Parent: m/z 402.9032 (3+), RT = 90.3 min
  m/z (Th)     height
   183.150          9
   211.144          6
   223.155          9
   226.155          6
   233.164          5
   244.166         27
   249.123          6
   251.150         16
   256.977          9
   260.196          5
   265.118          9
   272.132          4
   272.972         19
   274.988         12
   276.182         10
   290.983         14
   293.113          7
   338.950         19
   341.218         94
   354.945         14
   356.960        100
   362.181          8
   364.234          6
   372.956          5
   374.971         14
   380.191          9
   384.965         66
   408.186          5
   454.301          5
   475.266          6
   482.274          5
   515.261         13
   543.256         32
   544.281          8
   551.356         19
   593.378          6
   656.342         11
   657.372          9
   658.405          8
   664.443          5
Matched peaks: 244.166 y2 +PK; 341.218 y3 +P; 454.301 y4 +L; 551.356 y5 +P; 276.182 y5²⁺; 664.443 y6 +I; 293.113 b2 +YQ(deam); 543.256 b4 +IH; 272.132 b4²⁺; 656.342 b5 +I; 226.155 y2-H2O; 265.118 a2; 515.261 a4; 364.234 int IHI; 380.191 int Q(deam)IH
Rank 1: YQ(deam)IHIPLPPK (confidence 99%)
Elemental formula: C59H91N13O14
Theoretical neutral mass: 1205.6808 Da
Precursor error: +5.7 ppm
Matched intensity: 40%
Bonds covered: 6 of 9
Protein: 26S proteasome regulatory subunit 7 (PSMC2, P35998)
Taxon: Homo sapiens
Measured neutral mass: 1205.688 Da

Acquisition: Organism(s): Homo sapiens. Conditions of this sample: run type: fraction series; material: cell lysate tryptic digest; method: 2D SCX-RP UHPLC-MS/MS, long gradients; fraction: SCX 100 mM salt step. Digestion protease: trypsin. Fragmented by HCD.